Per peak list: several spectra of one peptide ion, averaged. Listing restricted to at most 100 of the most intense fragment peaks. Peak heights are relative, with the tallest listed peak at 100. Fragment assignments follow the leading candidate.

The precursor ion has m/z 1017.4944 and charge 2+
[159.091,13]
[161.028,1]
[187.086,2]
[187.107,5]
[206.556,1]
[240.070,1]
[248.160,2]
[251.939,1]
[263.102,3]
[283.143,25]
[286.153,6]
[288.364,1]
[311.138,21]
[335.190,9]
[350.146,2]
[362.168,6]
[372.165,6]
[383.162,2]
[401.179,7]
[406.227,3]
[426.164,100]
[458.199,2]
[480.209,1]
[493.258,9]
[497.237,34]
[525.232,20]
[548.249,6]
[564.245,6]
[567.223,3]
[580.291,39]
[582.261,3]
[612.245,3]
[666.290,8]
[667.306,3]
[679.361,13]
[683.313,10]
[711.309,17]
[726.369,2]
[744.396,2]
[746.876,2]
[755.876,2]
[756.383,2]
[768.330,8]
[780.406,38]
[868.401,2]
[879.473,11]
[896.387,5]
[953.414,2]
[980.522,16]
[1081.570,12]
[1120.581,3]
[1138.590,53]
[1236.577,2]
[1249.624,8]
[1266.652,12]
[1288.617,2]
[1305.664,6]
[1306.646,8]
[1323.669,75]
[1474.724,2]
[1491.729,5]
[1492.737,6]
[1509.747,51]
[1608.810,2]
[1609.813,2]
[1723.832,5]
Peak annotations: 248.160 [y2] | 335.190 [y3] | 406.227 [y4] | 493.258 [y5] | 580.291 [y6] | 679.361 [y7] | 780.406 [y8] | 879.473 [y9] | 980.522 [y10] | 1081.570 [y11] | 1138.590 [y12] | 1266.652 [y13] | 1323.669 [y14] | 1509.747 [y15] | 1608.810 [y16] | 1723.832 [y17] | 311.138 [b2] | 426.164 [b3] | 525.232 [b4] | 711.309 [b5] | 768.330 [b6] | 896.387 [b7] | 953.414 [b8] | 1120.581 [y12-18] | 1249.624 [y13-17] | 1305.664 [y14-18] | 1306.646 [y14-17] | 1491.729 [y15-18] | 283.143 [a2] | 497.237 [a4] | 683.313 [a5] | 868.401 [a7] | 187.107 [int VS] | 263.102 [int FD] | 286.153 [int VW] | 362.168 [int FDV] | 372.165 [int WGQ] | 401.179 [int DVW] | 458.199 [int DVWG] | 548.249 [int FDVW] | 159.091 [Imm-W] | 1492.737 [y15-18 13C] | 1609.813 [y16 13C]
Peptide: YFDVWGQGTTVTVSSASTK - 0.99
Modified residues: none
Molecular formula: C91H136N22O31
Intensity explained: 93%
Bond coverage: 16 of 18
Residues whose order the peaks leave open: Y1-F2, T18-K19

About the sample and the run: Fragmentation: HCD.